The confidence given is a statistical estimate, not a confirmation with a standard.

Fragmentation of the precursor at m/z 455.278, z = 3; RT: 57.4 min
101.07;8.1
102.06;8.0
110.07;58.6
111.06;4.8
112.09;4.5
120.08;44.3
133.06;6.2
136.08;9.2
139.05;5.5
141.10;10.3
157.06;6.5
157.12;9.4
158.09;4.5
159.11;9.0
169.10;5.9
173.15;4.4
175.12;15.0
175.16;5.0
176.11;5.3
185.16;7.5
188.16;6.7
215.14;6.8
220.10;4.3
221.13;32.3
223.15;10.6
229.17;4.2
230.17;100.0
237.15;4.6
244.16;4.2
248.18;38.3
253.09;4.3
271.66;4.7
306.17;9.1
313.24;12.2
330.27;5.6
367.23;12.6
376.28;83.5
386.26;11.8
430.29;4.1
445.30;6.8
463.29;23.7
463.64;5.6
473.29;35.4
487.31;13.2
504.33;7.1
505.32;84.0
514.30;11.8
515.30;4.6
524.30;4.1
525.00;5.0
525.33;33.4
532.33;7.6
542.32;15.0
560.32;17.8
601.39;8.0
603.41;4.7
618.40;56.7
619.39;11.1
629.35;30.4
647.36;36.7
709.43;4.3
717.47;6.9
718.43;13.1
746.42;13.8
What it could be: {"DK(+229.16)SSVLEK(+229.16)": "almost certain"}
Modified residues: a TMT 6/10/11-plex tag on K2 and a TMT 6/10/11-plex tag on K8 | Molecular formula: C54[13C]8H108N12[15N]2O19 | Calculated mass: 1362.8124 Da | Explained intensity: 52% | Backbone bonds with an ion: 6 of 7 | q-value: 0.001 | Protein: Protein HP-20 homolog (Q2KIT0) | Organism: Bos taurus | Precursor neutral mass: 1362.812 Da | Order taken from the database: D1-K2
Annotation:
101.07;8.1 <n/a>
102.06;8.0 <Imm-E>
110.07;58.6 <n/a>
111.06;4.8 <n/a>
112.09;4.5 <n/a>
120.08;44.3 <n/a>
133.06;6.2 <n/a>
136.08;9.2 <n/a>
139.05;5.5 <n/a>
141.10;10.3 <n/a>
157.06;6.5 <n/a>
157.12;9.4 <n/a>
158.09;4.5 <n/a>
159.11;9.0 <n/a>
169.10;5.9 <n/a>
173.15;4.4 <n/a>
175.12;15.0 <n/a>
175.16;5.0 <n/a>
176.11;5.3 <n/a>
185.16;7.5 <n/a>
188.16;6.7 <n/a>
215.14;6.8 <n/a>
220.10;4.3 <n/a>
221.13;32.3 <n/a>
223.15;10.6 <n/a>
229.17;4.2 <n/a>
230.17;100.0 <intact tag>
237.15;4.6 <b2++>
244.16;4.2 <y2-H2O++>
248.18;38.3 <n/a>
253.09;4.3 <n/a>
271.66;4.7 <b3-H2O++>
306.17;9.1 <n/a>
313.24;12.2 <n/a>
330.27;5.6 <n/a>
367.23;12.6 <n/a>
376.28;83.5 <y1+>
386.26;11.8 <n/a>
430.29;4.1 <n/a>
445.30;6.8 <a2+>
463.29;23.7 <n/a>
463.64;5.6 <n/a>
473.29;35.4 <b2+>
487.31;13.2 <y2-H2O+>
504.33;7.1 <n/a>
505.32;84.0 <y2+>
514.30;11.8 <n/a>
515.30;4.6 <n/a>
524.30;4.1 <n/a>
525.00;5.0 <n/a>
525.33;33.4 <n/a>
532.33;7.6 <a3+>
542.32;15.0 <b3-H2O+>
560.32;17.8 <b3+>
601.39;8.0 <n/a>
603.41;4.7 <n/a>
618.40;56.7 <y3+>
619.39;11.1 <n/a>
629.35;30.4 <b4-H2O+>
647.36;36.7 <b4+>
709.43;4.3 <n/a>
717.47;6.9 <y4+>
718.43;13.1 <a5+>
746.42;13.8 <b5+>

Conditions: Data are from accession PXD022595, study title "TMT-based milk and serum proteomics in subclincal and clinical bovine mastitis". The sample comes from Bos taurus. Naturally occurring bovine mastitis was studied by quantifying milk and serum proteome changes in healthy cows, cows with subclinical mastitis and cows with clinical mastitis. Samples from individual cows were TMT sixplex labelled together with a pooled internal standard and analysed by shotgun LC-MS/MS; these runs are the serum sets. The sample: material: serum. Protease: trypsin. Mass spectrometer: Q Exactive.